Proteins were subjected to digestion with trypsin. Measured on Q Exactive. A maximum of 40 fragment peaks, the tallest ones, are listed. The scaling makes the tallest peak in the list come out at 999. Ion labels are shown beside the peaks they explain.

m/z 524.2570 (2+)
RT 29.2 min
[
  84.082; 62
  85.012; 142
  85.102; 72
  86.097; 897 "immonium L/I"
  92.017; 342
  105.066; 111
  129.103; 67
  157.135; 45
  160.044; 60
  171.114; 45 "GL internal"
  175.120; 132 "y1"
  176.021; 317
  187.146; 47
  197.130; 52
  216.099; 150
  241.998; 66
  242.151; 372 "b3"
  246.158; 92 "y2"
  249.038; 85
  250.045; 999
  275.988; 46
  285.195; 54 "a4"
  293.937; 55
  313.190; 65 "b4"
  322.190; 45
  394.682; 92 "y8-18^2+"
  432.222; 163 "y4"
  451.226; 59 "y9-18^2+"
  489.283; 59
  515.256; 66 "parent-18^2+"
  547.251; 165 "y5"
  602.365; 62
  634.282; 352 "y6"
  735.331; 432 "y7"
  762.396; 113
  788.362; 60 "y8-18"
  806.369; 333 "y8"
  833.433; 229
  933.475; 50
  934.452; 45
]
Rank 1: AGLATSN[+0.9840]GEAR [firm]
Molecular formula: C41H70N14O18; Monoisotopic mass: 1046.4993 Da; Error: +0.2 ppm; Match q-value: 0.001; Residues the ladder does not order: A1-L3, G8-E9